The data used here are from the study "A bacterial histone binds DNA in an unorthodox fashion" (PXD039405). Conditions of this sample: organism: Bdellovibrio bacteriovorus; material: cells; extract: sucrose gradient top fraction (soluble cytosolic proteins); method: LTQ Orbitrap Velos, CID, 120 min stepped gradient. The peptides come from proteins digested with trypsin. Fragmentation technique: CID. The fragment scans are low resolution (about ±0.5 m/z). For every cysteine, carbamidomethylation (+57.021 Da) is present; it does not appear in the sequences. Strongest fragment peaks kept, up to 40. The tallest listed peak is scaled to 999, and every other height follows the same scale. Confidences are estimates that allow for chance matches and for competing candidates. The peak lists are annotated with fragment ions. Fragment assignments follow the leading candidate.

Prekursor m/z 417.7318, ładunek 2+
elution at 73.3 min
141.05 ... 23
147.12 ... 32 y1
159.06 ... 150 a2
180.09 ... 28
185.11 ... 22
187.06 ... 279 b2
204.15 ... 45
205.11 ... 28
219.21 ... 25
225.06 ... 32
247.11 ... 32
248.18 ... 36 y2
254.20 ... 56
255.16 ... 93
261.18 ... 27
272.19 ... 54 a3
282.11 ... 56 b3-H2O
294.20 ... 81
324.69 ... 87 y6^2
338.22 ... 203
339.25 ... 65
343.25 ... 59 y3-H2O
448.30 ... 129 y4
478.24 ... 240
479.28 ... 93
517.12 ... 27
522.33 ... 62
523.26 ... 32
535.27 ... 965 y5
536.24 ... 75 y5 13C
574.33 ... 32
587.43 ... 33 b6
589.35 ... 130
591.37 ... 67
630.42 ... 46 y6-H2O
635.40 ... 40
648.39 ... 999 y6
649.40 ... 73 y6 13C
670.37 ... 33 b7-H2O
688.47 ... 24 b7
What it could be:
  DALSSLTK (confident)
PTMs: none
Calculated mass: 833.4494 Da
Backbone bonds with an ion: 5 of 7
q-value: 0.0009
Source protein: oxoglutarate dehydrogenase (succinyl-transferring) (B9G79_05650, A0A1Z3N6K0)
Order taken from the database: D1-A2, S5-L6